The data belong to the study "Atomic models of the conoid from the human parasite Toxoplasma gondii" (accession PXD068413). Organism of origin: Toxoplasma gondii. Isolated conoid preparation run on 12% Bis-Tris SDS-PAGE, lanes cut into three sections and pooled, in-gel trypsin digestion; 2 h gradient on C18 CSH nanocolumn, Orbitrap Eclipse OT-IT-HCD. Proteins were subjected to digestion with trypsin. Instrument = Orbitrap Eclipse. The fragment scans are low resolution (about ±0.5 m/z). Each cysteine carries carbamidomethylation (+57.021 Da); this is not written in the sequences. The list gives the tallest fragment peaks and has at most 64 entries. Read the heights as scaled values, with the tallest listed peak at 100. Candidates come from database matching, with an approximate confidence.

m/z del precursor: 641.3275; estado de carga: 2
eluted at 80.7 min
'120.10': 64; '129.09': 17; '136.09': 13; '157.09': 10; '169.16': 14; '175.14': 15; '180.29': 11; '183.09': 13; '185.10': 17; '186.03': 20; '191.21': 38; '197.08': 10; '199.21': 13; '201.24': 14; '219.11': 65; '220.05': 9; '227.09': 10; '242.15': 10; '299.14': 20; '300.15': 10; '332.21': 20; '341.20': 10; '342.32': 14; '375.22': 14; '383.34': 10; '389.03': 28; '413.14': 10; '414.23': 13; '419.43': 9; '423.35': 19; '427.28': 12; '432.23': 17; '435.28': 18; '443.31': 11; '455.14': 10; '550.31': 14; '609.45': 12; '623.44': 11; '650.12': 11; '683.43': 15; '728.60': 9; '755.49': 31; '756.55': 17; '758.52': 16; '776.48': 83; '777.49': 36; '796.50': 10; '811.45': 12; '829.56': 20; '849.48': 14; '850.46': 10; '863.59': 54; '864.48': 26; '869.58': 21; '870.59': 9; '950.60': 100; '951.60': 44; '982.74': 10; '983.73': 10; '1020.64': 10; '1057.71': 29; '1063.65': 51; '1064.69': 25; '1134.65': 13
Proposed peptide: FALSSPEDFLR
Reliability: 99%
Error: +0.3 ppm | Share of listed intensity explained: 51% | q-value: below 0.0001 | Protein match: XRN 5'-3' exonuclease N-terminus protein (TGME49_242830, A0A125YXQ5) | Residues: 997-1007 | Protein's organism: Toxoplasma gondii | Stretches of unproven order: P6-E7, F9-L10
Fragment annotation: y1-H2O (157.09), y1 (175.14), a2 (191.21), b2-H2O (201.24), b2 (219.11), b3 (332.21), y6++ (389.03), b4 (419.43), y3 (435.28), y4 (550.31), y6 (776.48), y6 iso1 (777.49), b8-H2O (829.56), y7 (863.59), y7 iso1 (864.48), y8 (950.60), y8 iso1 (951.60), y9 (1063.65), y9 iso1 (1064.69), y10 (1134.65)